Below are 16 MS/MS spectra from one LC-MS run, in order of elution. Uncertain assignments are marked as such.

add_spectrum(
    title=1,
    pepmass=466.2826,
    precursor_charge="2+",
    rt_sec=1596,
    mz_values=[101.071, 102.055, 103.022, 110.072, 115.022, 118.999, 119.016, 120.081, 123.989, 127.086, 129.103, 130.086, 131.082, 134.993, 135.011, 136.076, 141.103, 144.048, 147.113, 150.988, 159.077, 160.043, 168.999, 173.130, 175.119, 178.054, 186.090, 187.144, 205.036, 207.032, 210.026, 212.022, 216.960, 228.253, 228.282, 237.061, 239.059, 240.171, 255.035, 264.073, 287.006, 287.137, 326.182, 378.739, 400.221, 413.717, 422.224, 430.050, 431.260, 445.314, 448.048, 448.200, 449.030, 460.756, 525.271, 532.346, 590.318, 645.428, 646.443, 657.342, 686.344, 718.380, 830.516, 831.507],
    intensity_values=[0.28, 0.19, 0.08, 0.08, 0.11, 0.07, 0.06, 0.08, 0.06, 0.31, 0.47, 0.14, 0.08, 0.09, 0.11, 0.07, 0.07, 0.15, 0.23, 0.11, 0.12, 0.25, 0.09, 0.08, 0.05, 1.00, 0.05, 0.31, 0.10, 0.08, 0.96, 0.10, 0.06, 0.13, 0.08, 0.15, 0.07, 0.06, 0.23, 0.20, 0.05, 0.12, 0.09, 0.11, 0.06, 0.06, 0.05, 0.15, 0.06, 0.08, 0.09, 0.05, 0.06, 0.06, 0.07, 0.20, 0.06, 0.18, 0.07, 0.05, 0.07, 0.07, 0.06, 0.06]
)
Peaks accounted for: y1 147.113, y4 445.314, y5 532.346, y6 645.428, y8 830.516, b2 159.077, b3 287.137, b4 400.221, y1-H2O 129.103, y1-NH3 130.086, y7-NH3++ 378.739, a2 131.082, Imm-Q 101.071
Putative peptide: TGQISGLKK
Estimated probability: 99%
Explained intensity: 24%
Cleavages seen: 6 of 8

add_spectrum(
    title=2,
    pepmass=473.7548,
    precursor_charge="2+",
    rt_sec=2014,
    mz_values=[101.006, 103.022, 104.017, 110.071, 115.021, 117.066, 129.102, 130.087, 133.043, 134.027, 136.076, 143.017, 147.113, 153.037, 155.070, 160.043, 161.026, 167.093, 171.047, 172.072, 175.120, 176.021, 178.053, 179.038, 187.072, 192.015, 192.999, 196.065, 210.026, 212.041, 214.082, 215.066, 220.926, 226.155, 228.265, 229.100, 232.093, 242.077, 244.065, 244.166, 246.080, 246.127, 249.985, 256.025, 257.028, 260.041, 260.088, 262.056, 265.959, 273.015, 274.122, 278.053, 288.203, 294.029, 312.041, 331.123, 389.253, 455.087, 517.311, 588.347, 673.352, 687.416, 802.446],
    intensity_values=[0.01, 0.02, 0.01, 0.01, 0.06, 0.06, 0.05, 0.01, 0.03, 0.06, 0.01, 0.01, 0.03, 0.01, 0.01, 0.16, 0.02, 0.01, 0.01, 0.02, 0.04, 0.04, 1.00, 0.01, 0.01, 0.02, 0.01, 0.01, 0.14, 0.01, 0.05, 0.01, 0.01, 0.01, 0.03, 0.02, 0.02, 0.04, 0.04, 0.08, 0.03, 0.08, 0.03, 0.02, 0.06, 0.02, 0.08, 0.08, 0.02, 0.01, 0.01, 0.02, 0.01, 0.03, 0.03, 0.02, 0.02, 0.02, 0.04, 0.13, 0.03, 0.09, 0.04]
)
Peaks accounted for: y1 175.120, y2 288.203, y3 389.253, y4 517.311, y5 588.347, y6 687.416, y7 802.446, b2 260.088, b2-H2O 242.077, a1 117.066, a2 232.093
Putative peptide: [+57.0215]-SDVAQTLR
Estimated probability: 85%
Explained intensity: 18%
Cleavages seen: 7 of 7

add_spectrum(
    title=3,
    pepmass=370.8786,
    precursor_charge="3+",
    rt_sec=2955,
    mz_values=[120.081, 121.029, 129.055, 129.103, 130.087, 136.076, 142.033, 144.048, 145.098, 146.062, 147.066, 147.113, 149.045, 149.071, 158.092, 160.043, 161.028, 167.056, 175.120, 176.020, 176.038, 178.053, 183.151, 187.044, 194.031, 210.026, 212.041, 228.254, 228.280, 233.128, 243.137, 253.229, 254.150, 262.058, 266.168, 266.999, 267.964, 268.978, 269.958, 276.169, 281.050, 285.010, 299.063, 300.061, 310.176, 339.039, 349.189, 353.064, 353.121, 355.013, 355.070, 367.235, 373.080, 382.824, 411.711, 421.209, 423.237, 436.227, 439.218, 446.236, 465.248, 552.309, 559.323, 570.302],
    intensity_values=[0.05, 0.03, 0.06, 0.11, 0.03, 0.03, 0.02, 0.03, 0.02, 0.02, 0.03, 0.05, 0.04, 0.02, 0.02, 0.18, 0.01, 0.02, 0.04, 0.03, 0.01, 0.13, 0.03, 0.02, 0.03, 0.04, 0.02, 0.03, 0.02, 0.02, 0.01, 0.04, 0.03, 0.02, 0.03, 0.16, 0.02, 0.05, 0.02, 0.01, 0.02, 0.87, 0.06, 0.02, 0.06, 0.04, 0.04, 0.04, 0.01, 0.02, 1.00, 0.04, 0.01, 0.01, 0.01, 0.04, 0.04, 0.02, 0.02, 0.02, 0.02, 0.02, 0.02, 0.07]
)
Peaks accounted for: y1 147.113, y2 310.176, y3 439.218, y4 552.309, b2 349.189, b3 446.236, b4 559.323, y1-H2O 129.103, y1-NH3 130.087, y3-H2O 421.209, Imm-Y 136.076
Putative peptide: [+57.0215]-YKPILEYK
Estimated probability: 35%

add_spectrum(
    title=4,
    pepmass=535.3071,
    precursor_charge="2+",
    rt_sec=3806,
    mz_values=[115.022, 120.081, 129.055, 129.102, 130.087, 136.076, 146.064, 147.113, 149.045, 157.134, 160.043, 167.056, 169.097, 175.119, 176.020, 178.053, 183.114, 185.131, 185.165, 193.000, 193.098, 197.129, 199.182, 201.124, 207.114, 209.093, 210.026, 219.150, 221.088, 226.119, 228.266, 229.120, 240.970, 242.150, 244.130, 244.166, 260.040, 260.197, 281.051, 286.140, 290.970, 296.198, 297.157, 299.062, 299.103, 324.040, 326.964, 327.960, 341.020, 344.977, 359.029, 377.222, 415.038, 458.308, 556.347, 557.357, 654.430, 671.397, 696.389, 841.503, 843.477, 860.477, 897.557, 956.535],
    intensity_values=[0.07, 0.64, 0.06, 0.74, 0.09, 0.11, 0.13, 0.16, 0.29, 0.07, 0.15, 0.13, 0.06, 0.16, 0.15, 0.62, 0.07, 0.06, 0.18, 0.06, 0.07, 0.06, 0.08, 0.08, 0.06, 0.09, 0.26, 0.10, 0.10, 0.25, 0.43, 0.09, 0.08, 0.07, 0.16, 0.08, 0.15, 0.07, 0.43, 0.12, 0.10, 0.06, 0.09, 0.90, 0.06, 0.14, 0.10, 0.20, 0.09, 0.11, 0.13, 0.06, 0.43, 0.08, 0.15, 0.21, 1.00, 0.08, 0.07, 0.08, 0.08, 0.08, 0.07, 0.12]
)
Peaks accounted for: y1 147.113, y2 260.197, y5 556.347, b2 229.120, b3 286.140, y1-H2O 129.102, y1-NH3 130.087, a2 201.124
Putative peptide: IDGLNPAQIK via the M+1 peak
Estimated probability: 75%

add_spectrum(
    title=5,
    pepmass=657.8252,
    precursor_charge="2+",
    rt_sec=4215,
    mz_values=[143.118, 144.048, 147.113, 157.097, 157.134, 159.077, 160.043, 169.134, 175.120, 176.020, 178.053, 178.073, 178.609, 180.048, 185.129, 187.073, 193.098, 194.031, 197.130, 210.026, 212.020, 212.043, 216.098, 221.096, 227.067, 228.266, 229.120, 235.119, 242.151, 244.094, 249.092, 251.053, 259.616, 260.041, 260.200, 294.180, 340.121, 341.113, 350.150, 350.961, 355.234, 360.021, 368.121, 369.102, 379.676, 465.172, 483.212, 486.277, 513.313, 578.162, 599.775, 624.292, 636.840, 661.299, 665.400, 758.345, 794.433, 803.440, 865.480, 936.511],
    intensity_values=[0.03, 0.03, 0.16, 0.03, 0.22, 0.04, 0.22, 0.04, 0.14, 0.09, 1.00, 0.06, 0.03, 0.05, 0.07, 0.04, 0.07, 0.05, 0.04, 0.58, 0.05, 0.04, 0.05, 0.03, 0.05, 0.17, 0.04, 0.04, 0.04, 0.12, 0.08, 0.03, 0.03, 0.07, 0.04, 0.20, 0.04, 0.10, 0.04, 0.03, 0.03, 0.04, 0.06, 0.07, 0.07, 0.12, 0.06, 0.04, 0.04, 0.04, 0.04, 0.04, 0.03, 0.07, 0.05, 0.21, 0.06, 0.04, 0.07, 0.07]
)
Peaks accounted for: y1 175.120, y5 665.400, y6 794.433, y7 865.480, y8 936.511, b2 249.092, a2 221.096
Putative peptide: M[+15.9949]TEAAEYLTLR via the M+1 peak
Estimated probability: 80%

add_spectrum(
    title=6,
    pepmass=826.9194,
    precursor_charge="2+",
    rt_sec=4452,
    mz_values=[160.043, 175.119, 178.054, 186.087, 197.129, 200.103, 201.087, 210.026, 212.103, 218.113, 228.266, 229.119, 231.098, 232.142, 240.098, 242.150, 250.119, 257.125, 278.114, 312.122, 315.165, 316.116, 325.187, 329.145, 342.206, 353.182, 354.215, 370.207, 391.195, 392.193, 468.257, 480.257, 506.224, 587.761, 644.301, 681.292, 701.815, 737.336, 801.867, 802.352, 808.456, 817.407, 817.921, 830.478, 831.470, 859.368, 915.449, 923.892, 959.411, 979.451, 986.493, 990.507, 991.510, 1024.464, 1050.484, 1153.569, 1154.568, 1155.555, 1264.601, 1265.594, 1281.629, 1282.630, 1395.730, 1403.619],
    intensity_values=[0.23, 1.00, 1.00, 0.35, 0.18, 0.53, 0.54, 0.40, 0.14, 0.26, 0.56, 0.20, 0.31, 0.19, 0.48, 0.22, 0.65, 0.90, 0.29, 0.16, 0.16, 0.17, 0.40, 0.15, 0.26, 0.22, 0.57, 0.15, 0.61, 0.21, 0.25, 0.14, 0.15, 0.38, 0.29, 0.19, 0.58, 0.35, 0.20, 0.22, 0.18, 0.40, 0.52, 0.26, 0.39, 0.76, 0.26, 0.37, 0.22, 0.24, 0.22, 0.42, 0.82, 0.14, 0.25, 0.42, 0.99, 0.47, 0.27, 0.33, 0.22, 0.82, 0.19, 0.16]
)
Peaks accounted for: y1 175.119, y3 391.195, y8 830.478, y9 990.507, y10 1153.569, y11 1281.629, b2 186.087, b3 257.125, b4 370.207, y11-NH3 1264.601, b3-NH3 240.098, b4-NH3 353.182, b5-H2O 480.257, b6-NH3 644.301, precursor-NH3++ 817.407, internal GAI 242.150, y9 iso1 991.510, y10 iso1 1154.568, y11-NH3 iso1 1265.594, y11 iso1 1282.630
Putative peptide: QGAIQYC[+57.0215]GGVLITDR via the M+2 peak
Estimated probability: 99%
Explained intensity: 40%
Cleavages seen: 8 of 14

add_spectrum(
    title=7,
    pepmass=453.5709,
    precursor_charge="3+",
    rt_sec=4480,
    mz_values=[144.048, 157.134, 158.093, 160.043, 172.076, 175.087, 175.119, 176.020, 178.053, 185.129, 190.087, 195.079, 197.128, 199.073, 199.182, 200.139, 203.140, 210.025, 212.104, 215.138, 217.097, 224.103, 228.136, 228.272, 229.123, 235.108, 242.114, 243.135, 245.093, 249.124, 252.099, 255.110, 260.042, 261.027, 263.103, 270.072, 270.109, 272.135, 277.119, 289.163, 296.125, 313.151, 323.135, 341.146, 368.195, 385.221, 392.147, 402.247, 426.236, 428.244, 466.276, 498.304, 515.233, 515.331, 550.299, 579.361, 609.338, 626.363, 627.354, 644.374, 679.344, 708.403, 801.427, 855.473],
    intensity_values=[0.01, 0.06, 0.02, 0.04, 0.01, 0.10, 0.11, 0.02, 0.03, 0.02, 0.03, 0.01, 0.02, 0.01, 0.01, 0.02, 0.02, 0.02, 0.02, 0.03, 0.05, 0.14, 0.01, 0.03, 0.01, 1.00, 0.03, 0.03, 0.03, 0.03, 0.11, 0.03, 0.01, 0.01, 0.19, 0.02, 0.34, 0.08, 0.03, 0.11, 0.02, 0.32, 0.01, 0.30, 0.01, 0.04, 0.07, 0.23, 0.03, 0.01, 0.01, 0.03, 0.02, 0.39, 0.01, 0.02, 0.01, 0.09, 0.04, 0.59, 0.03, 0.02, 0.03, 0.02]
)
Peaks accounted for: y3 466.276, y4 579.361, y5 708.403, y6 855.473, y6++ 428.244, y8++ 550.299
Putative peptide: GSNMLFEIYRK via the M+1 peak
Estimated probability: 65%
Other possibilities: LTSSYEYLNLR - 15%
The evidence is split between these peptides.

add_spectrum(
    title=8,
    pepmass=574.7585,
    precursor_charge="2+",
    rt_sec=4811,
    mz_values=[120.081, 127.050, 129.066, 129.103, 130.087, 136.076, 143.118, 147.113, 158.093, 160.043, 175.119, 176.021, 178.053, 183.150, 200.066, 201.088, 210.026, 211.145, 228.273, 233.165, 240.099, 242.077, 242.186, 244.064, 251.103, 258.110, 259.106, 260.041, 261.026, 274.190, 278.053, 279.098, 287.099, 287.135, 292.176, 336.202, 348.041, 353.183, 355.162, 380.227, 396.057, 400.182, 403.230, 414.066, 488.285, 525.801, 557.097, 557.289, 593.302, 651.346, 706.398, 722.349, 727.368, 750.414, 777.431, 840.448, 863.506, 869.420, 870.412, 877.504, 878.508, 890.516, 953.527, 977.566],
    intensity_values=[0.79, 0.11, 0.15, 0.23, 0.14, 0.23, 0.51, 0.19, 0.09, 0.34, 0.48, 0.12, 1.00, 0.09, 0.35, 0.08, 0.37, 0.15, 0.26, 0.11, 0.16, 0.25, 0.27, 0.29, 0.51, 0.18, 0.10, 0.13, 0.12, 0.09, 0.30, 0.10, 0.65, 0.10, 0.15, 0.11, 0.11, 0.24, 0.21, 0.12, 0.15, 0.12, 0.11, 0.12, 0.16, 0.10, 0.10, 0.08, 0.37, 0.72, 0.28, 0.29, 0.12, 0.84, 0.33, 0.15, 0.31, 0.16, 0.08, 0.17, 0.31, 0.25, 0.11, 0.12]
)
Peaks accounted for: y1 175.119, y2 274.190, y3 403.230, y6 722.349, y7 869.420, b2 279.098, y1-NH3 158.093, a2 251.103, Imm-F 120.081, Imm-Y 136.076
Putative peptide: DYFFGDEVR via the M+1 peak
Estimated probability: 75%

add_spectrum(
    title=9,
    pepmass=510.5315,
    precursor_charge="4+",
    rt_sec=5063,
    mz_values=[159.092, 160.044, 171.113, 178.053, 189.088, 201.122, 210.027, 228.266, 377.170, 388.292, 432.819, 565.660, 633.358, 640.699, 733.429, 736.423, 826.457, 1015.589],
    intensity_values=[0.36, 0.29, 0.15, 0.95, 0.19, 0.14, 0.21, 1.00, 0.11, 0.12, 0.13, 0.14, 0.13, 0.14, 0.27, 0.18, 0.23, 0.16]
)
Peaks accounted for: y3 388.292, y8 1015.589, y10++ 633.358, y12++ 733.429, y13++ 826.457, b2 171.113, Imm-W 159.092
Putative peptide: IGSEWTVHLEQLEQLKK via the M+1 peak
Estimated probability: 90%
Explained intensity: 29%
Cleavages seen: 6 of 16

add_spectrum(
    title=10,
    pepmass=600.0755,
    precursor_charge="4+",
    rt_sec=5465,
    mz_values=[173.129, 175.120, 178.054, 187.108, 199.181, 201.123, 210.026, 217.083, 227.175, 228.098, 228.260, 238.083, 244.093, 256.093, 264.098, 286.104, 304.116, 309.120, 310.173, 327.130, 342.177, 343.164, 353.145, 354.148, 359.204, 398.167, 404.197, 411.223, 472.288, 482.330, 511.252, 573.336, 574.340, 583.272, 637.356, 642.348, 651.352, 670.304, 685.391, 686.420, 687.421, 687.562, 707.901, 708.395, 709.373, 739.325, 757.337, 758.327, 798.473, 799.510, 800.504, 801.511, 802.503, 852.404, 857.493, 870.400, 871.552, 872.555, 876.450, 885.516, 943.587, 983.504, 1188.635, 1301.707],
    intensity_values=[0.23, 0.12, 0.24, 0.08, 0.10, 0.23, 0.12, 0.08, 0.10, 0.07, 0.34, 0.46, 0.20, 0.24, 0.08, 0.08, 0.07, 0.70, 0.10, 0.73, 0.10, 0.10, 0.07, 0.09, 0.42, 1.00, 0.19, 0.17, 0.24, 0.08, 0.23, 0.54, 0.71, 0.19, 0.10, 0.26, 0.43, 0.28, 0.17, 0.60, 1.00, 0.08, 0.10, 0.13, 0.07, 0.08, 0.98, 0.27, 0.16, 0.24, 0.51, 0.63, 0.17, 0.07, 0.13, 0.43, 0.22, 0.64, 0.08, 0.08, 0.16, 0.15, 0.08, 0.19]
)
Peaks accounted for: y2 310.173, y3 411.223, y5 583.272, y6 670.304, y7 757.337, y9 983.504, b5 685.391, b6 798.473, b7 885.516, b11 1301.707, b11++ 651.352, b12++ 707.901, y7-H2O 739.325, y8-H2O 852.404, b11-H2O++ 642.348, internal SSE-H2O 286.104, internal SSE 304.116
Putative peptide: KKEE[+57.0215]LISISSEILLSSGDTYK
Estimated probability: 20%
Other possibilities: KKE[+57.0215]ELISISSEILLSSGDTYK - 20%; [+57.0215]-KKEELISISSEILLSSGDTYK - 15%; KK[+57.0215]EELISISSEILLSSGDTYK - 10%
Same sequence; the site is what is uncertain.

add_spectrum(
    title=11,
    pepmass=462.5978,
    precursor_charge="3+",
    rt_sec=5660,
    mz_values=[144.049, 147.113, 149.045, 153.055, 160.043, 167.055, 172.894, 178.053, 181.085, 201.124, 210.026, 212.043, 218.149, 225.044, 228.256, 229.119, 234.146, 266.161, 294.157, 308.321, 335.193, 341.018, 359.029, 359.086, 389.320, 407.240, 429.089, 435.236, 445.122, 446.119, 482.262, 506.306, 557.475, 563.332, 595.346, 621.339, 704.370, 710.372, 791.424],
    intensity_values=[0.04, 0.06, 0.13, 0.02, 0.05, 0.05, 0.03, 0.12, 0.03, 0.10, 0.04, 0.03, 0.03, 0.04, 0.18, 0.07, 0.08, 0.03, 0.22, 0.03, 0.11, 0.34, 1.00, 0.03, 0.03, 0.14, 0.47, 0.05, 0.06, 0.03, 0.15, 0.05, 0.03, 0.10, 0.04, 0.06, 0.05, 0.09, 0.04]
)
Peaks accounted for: y1 147.113, y2 234.146, y3 335.193, y4 482.262, y5 595.346, y6 710.372, b2 294.157, b3 407.240, b4 506.306, b5 563.332, a2 266.161
Putative peptide: [+57.0215]-VHLVGIDIFTSK
Estimated probability: 55%
Other possibilities: VH[+57.0215]LVGIDIFTSK - 15%
Same sequence; the site is what is uncertain.

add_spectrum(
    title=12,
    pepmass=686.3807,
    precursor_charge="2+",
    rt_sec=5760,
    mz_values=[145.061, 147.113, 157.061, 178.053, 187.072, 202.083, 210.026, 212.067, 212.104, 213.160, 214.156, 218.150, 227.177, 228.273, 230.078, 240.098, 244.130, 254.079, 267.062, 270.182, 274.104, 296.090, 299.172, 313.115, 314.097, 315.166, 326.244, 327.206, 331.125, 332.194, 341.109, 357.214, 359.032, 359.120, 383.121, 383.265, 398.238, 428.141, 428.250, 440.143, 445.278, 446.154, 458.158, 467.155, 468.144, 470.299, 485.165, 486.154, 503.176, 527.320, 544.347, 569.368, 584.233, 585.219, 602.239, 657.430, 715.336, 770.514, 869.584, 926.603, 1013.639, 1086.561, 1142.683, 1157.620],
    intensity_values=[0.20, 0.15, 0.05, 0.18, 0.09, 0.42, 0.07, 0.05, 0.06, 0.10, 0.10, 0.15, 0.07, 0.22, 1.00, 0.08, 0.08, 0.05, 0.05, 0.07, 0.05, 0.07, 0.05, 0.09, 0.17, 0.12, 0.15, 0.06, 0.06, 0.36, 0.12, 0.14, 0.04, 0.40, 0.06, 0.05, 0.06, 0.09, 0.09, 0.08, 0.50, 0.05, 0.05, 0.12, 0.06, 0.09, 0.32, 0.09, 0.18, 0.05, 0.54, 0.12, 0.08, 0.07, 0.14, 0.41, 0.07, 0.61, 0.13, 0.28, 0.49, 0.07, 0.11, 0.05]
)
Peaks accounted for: y1 147.113, y2 218.150, y3 332.194, y4 445.278, y5 544.347, y6 657.430, y7 770.514, y8 869.584, y9 926.603, y10 1013.639, y11 1142.683, b2 230.078, b3 359.120, b4 446.154, b5 503.176, b6 602.239, y3-NH3 315.166, y4-NH3 428.250, y5-NH3 527.320, b2-H2O 212.067, b3-H2O 341.109, b4-H2O 428.141, b5-H2O 485.165, b6-H2O 584.233, a1 145.061, a2 202.083, a3 331.125, internal GE 187.072, internal VL 213.160, internal LI 227.177, internal SGV 244.130, internal GVL 270.182, internal GES 274.104, internal LNA 299.172, internal VLI 326.244, internal VLN 327.206, internal SGVL 357.214, internal GVLI 383.265, internal VLNA 398.238
Putative peptide: [+57.0215]-DGESGVLIVLNAK
Estimated probability: 50%
Other possibilities: D[+57.0215]GESGVLIVLNAK - 15%
Same sequence; the site is what is uncertain.

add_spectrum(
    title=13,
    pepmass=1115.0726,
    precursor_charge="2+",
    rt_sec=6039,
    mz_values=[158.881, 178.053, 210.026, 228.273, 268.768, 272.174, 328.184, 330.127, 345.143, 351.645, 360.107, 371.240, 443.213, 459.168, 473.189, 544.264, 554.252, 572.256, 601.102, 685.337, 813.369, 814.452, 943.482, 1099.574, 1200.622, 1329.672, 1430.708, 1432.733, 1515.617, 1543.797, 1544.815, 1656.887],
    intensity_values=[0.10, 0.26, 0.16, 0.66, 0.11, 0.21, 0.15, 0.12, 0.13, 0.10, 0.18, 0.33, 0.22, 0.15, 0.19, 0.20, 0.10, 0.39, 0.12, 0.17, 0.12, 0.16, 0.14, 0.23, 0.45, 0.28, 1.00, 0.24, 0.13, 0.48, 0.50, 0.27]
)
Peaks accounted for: y2 272.174, y3 371.240, y7 814.452, y8 943.482, y10 1099.574, y11 1200.622, y12 1329.672, y13 1430.708, y14 1543.797, y15 1656.887, b4 473.189, b5 572.256, b6 685.337, b5-H2O 554.252, a5 544.264, internal DVL 328.184, internal DDV 330.127, internal EDD 360.107, internal DDVL 443.213
Putative peptide: IEDDVLITETGVENLTDVPR via the M+1 peak
Estimated probability: 99%
Explained intensity: 65%
Cleavages seen: 11 of 19

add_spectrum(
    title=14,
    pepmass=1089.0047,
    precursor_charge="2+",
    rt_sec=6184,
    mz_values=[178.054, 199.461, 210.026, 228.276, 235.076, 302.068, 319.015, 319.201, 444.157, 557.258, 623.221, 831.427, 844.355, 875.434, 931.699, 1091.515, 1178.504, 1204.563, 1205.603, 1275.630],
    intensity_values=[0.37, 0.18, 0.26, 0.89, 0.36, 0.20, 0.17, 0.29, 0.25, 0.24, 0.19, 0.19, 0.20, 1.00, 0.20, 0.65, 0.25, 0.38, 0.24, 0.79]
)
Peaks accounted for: y3 319.201, y8 875.434, y10 1091.515, y12 1275.630, b2 235.076, b6-H2O 623.221, internal PC[+57.0215]DA 444.157
Putative peptide: M[+15.9949]SSFGDFIALSEPC[+57.0215]DAITAK via the M+1 peak
Estimated probability: 90%
Explained intensity: 48%
Cleavages seen: 5 of 19

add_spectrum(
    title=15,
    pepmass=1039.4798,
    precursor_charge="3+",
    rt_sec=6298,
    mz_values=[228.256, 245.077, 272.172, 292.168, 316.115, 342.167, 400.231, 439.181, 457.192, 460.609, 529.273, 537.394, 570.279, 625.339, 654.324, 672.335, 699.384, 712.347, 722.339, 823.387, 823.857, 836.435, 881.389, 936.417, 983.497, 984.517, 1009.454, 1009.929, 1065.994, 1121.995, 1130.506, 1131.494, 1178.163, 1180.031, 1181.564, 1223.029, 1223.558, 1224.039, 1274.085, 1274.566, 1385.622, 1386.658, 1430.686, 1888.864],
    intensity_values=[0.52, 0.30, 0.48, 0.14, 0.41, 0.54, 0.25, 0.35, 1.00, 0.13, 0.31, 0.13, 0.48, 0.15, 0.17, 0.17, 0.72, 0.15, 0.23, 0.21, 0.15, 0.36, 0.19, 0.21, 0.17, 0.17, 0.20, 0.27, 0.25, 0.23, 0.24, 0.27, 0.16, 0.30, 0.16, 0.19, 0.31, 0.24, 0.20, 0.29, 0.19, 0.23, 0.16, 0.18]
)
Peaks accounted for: y2 272.172, y3 400.231, y4 529.273, y6 699.384, y7 836.435, y8 983.497, y11 1385.622, y18++ 1130.506, y19++ 1180.031, y20++ 1223.558, y21++ 1274.085, y5-NH3 625.339, y18-NH3++ 1121.995
Putative peptide: IVEDLTSVEIEQ[+0.9840]DC[+57.0215]VC[+57.0215]NQFHGIEQPR
Estimated probability: 55%
Other possibilities: IVEDLTSVEIEQDC[+57.0215]VC[+57.0215]N[+0.9840]QFHGIEQPR - 20%; IVEDLTSVEIEQDC[+57.0215]VC[+57.0215]NQ[+0.9840]FHGIEQPR - 5%
Same sequence; the site is what is uncertain.

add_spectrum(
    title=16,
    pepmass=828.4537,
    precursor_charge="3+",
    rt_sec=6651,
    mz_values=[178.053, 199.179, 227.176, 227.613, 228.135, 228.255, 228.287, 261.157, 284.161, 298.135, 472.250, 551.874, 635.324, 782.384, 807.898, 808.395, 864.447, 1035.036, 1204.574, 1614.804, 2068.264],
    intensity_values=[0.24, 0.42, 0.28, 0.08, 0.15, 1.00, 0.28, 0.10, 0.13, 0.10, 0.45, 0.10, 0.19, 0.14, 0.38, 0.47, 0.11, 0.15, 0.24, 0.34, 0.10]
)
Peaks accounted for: y3 261.157, y5 472.250, y6 635.324, y7 782.384, y11 1204.574, y15 1614.804, y15++ 807.898, y16++ 864.447, b2 227.176, a2 199.179, internal GLG 228.135, y15++ iso1 808.395
Putative peptide: LLTSLGLGLPEAIGHIDFYPNGGK via the M+1 peak
Estimated probability: 90%
Explained intensity: 60%
Cleavages seen: 8 of 23

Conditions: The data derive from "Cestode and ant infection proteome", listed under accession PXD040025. In terms of species, the sample is from Temnothorax nylanderi. The protease here was trypsin. The mass spectrometer used was Q Exactive HF, with HCD as the fragmentation method.